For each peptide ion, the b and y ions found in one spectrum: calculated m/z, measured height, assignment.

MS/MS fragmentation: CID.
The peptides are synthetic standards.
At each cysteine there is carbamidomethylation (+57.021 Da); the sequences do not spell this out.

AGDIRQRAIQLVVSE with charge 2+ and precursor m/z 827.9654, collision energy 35
706.423|1000 (y12++); 661.389|86 (b12++); 763.936|81 (y13++); 611.854|51 (b11++); 754.439|47 (b14++); 710.923|41 (b13++)
555.312|31 (b10++); 1142.653|16 (y10+); 649.881|12 (y11++); 797.438|9 (b7+); 513.278|8 (b5+); 491.283|8 (b9++)
1014.594|7 (y9+); 641.337|6 (b6+); 981.559|6 (b9+); 1321.770|5 (b12+); 792.447|4 (y14++); 399.222|3 (b7++)
674.372|3 (y6+); 434.741|3 (b8++); 334.161|3 (y3+); 868.475|3 (b8+); 787.456|2 (y7+); 433.229|2 (y4+)
1109.617|2 (b10+); 235.092|1 (y2+); 357.177|1 (b4+); 1222.702|1 (b11+); 858.493|1 (y8+); 244.093|1 (b3+)
1420.838|1 (b13+); 1507.870|1 (b14+); 1411.838|1 (y12+); 1526.865|1 (y13+)

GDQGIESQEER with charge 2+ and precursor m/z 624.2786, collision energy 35
777.337|1000 (y6+); 648.295|478 (y5+); 538.254|294 (y9++); 471.220|284 (b5+); 947.443|241 (y8+); 600.262|224 (b6+)
433.204|138 (y3+); 561.263|116 (y4+); 890.421|88 (y7+); 944.396|72 (b9+); 1073.438|69 (b10+); 304.162|67 (y2+)
815.353|55 (b8+); 358.136|51 (b4+); 687.294|40 (b7+); 301.114|33 (b3+); 595.768|29 (y10++); 389.172|11 (y6++)
1075.501|7 (y9+); 474.225|5 (y8++); 175.119|2 (y1+); 445.714|1 (y7++)

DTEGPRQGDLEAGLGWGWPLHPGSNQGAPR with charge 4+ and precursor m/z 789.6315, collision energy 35
858.921|1000 (y16++); 737.371|788 (y14++); 830.411|678 (y15++); 720.342|505 (b14++); 748.852|455 (b15++); 841.892|413 (b16++)
708.860|345 (y13++); 870.403|253 (b17++); 963.442|218 (b18++); 943.974|181 (y18++); 615.821|164 (y12++); 663.800|159 (b13++)
915.463|104 (y17++); 635.289|103 (b12++); 979.493|71 (y19++); 629.652|69 (y18+++); 653.331|56 (y19+++); 772.382|49 (y22+++)
834.075|45 (y24+++); 883.438|39 (y9+); 599.770|39 (b11++); 553.943|33 (y15+++); 980.481|32 (y28+++); 1198.533|31 (b11+)
937.467|28 (y27+++); 1044.014|26 (y20++); 696.345|24 (y20+++); 956.407|22 (b9+); 1326.592|20 (b13+); 656.300|15 (b6+)
1269.571|15 (b12+); 442.223|14 (y9++); 535.249|13 (b10++); 918.460|13 (y26+++); 838.731|13 (b24+++); 1496.698|12 (b15+)
1069.491|12 (b10+); 919.432|12 (b26+++); 572.950|10 (y16+++); 1100.556|10 (y21++); 994.469|8 (b29+++); 962.118|8 (b28+++)
1439.676|8 (b14+); 1328.660|8 (y25++); 729.364|7 (y7+); 1011.969|7 (b19++); 938.439|7 (b27+++); 1137.040|6 (b21++)
567.294|6 (y11++); 1068.511|6 (b20++); 642.332|6 (y6+); 809.721|6 (b23+++); 340.837|5 (y10+++); 343.209|5 (y3+)
400.230|5 (y4+); 1020.497|4 (y10+); 510.752|4 (y10++); 528.289|4 (y5+); 500.199|4 (b5+); 1250.609|3 (y24++)
403.146|3 (b4+); 1230.634|2 (y12+); 272.172|2 (y2+); 1442.673|2 (b28++); 784.358|2 (b7+); 346.124|2 (b3+)
1314.615|2 (b25++); 393.696|2 (y8++); 876.746|1 (b25+++); 1257.594|1 (b24++); 1185.567|1 (b22++); 1405.697|1 (y27++)
478.707|1 (b9++); 1739.798|1 (b17+); 1133.581|1 (y11+); 365.186|1 (y7++)

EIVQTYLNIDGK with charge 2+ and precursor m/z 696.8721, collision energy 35
923.483|1000 (y8+); 659.372|795 (y6+); 575.809|603 (y10++); 822.436|555 (y7+); 546.288|520 (y5+); 1051.542|419 (y9+)
526.275|367 (y9++); 1150.610|286 (y10+); 319.161|263 (y3+); 571.309|197 (b5+); 432.245|192 (y4+); 847.456|165 (b7+)
1074.583|143 (b9+); 734.372|137 (b6+); 632.351|121 (y11++); 243.134|105 (b2+); 470.261|96 (b4+); 1189.610|92 (b10+)
342.202|89 (b3+); 961.499|87 (b8+); 330.190|72 (y6++); 462.245|69 (y8++); 204.134|66 (y2+); 1246.631|35 (b11+)

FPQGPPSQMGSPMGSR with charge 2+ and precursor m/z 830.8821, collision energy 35
1288.577|1000 (y13+); 616.282|926 (y12++); 757.348|891 (y15++); 1231.556|734 (y12+); 547.266|469 (y5+); 691.319|434 (y7+)
822.360|375 (y8+); 1134.503|285 (y11+); 708.822|233 (y14++); 1416.636|187 (y14+); 634.298|147 (y6+); 1037.450|141 (y10+)
1114.499|133 (b11+); 950.418|124 (y9+); 644.792|120 (y13++); 1399.613|106 (b14+); 430.208|105 (b4+); 970.445|94 (b9+)
373.187|62 (b3+); 319.172|58 (y3+); 1342.592|48 (b13+); 1027.467|46 (b10+); 450.213|40 (y4+); 711.346|35 (b7+)
1486.645|33 (b15+); 567.755|33 (y11++); 519.229|23 (y10++); 839.405|21 (b8+); 527.261|21 (b5+); 624.314|15 (b6+)
245.128|12 (b2+); 1211.551|11 (b12+); 262.151|9 (y2+); 1513.689|4 (y15+); 475.713|2 (y9++)

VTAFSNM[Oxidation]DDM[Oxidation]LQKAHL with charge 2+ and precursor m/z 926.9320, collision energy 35
861.385|1000 (b15++); 791.355|315 (y13++); 856.471|313 (y7+); 971.498|253 (y8+); 1584.703|201 (b14+); 826.874|195 (y14++)
997.393|183 (b9+); 717.821|173 (y12++); 882.366|167 (b8+); 468.293|148 (y4+); 1434.635|131 (y12+); 877.398|119 (y15++)
792.855|118 (b14++); 1086.525|113 (y9+); 709.436|108 (y6+); 1385.571|89 (b12+); 596.352|78 (y5+); 1347.603|78 (y11+)
340.198|69 (y3+); 1513.666|66 (b13+); 1233.560|61 (y10+); 674.305|50 (y11++); 269.161|48 (y2+); 767.339|43 (b7+)
620.304|37 (b6+); 757.337|36 (b13++); 1257.513|31 (b11+); 1144.429|27 (b10+); 506.261|19 (b5+); 486.253|16 (y8++)
1581.704|15 (y13+); 419.229|12 (b4+); 617.284|8 (y10++); 272.160|1 (b3+)

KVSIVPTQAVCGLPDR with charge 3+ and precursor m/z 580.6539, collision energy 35
717.335|1000 (y6+); 387.199|830 (y3+); 677.382|772 (b13++); 527.355|643 (b5+); 557.304|619 (y5+); 512.313|490 (b10++)
607.303|441 (y11++); 428.287|369 (b4+); 359.171|277 (y6++); 756.896|235 (y14++); 408.705|206 (y7++); 462.779|171 (b9++)
500.283|171 (y4+); 656.838|146 (y12++); 924.551|144 (b9+); 816.403|139 (y7+); 279.156|133 (y5++); 592.329|121 (b11++)
1023.620|121 (b10+); 444.224|76 (y8++); 725.456|72 (b7+); 508.253|70 (y9++); 620.840|64 (b12++); 853.514|61 (b8+)
887.440|61 (y8+); 783.421|60 (b15++); 713.380|58 (y13++); 806.430|49 (y15++); 427.261|43 (b8++); 624.408|34 (b6+)
175.119|32 (y1+); 363.231|25 (b7++); 1015.499|18 (y9+); 228.171|15 (b2+); 290.146|15 (y2+); 250.645|11 (y4++)
315.203|10 (b3+); 1240.672|7 (b12+); 264.181|7 (b5++); 194.103|2 (y3++); 1312.668|1 (y12+); 1183.650|1 (b11+)

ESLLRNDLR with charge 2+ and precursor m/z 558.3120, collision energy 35
828.421|1000 (b7+); 288.203|881 (y2+); 493.791|73 (y8++); 175.119|50 (y1+); 941.505|23 (b8+); 517.273|17 (y4+)
599.351|8 (b5+); 450.275|6 (y7++); 403.230|4 (y3+); 713.394|4 (b6+); 471.256|4 (b8++); 393.733|3 (y6++)
899.542|3 (y7+); 673.374|3 (y5+); 330.166|3 (b3+); 443.250|2 (b4+); 786.458|2 (y6+); 357.201|2 (b6++)
217.082|1 (b2+); 300.179|1 (b5++); 337.191|1 (y5++); 259.140|1 (y4++); 986.574|1 (y8+)

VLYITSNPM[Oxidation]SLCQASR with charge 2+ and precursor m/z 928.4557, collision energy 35
1065.482|1000 (y9+); 621.277|324 (y5+); 1367.604|281 (y12+); 1179.525|272 (y10+); 1266.557|256 (y11+); 822.379|196 (y14++)
791.430|172 (b7+); 821.393|117 (y7+); 740.848|100 (y13++); 1235.634|87 (b11+); 461.247|71 (y4+); 734.361|61 (y6+)
1035.518|56 (b9+); 376.223|54 (b3+); 1594.760|48 (b14+); 489.307|44 (b4+); 590.266|40 (y10++); 590.355|40 (b5+)
1480.688|38 (y13+); 1681.792|36 (b15+); 1395.665|33 (b12+); 677.387|30 (b6+); 684.306|30 (y12++); 888.483|29 (b8+)
1523.723|26 (b13+); 1122.550|26 (b10+); 968.429|26 (y8+); 333.188|24 (y3+); 533.244|18 (y9++); 878.921|16 (y15++)
262.151|12 (y2+); 633.782|10 (y11++); 1643.752|4 (y14+); 484.718|1 (y8++)

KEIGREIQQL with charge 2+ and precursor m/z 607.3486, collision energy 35
541.801|1000 (b9++); 954.537|493 (b8+); 956.552|451 (y8+); 1085.595|417 (y9+); 826.478|377 (b7+); 843.468|233 (y7+)
477.772|170 (b8++); 584.352|155 (b5+); 371.229|109 (b3+); 713.394|87 (b6+); 260.160|82 (y2+); 258.145|51 (b2+)
388.219|38 (y3+); 543.301|38 (y9++); 786.447|25 (y6+); 413.743|24 (b7++); 478.780|20 (y8++); 501.303|16 (y4+)
1082.595|15 (b9+); 422.238|14 (y7++); 428.250|11 (b4+); 357.201|8 (b6++); 630.346|6 (y5+)

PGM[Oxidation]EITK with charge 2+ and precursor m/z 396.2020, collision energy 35
694.344|1000 (y6+); 361.245|489 (y3+); 637.323|419 (y5+); 490.287|410 (y4+); 248.160|362 (y2+); 147.113|356 (y1+)
431.159|332 (b4+); 319.165|283 (y5++); 544.244|283 (b5+); 645.291|217 (b6+); 155.081|208 (b2+); 302.117|183 (b3+)
347.676|116 (y6++)

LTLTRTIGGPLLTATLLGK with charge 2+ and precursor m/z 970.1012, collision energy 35
1236.767|1000 (b12+); 799.504|900 (b7+); 856.525|896 (b8+); 1123.683|730 (b11+); 913.547|702 (b9+); 913.559|702 (y18++)
1140.699|633 (y12+); 1736.068|594 (b17+); 703.435|575 (y7+); 1622.984|561 (b16+); 1408.852|447 (b14+); 755.454|437 (b15++)
755.969|437 (y15++); 806.493|406 (y16++); 1337.815|401 (b13+); 686.420|377 (b6+); 602.387|330 (y6+); 929.603|322 (y9+)
897.048|300 (b18++); 1026.656|283 (y10+); 1509.900|278 (b15+); 531.350|265 (y5+); 1083.677|264 (y11+); 669.411|254 (b13++)
811.996|247 (b16++); 585.372|235 (b5+); 816.519|228 (y8+); 1793.089|224 (b18+); 704.930|220 (b14++); 618.887|220 (b12++)
1354.830|206 (y14+); 430.302|186 (y4+); 1010.599|182 (b10+); 868.538|181 (b17++); 317.218|181 (y3+); 1510.932|161 (y15+)
1253.783|154 (y13+); 562.345|153 (b11++); 627.395|125 (y13++); 429.271|92 (b4+); 505.803|81 (b10++); 1611.979|56 (y16+)
328.223|44 (b3+); 457.277|30 (b9++); 542.342|25 (y11++); 465.305|22 (y9++); 1725.063|4 (y17+)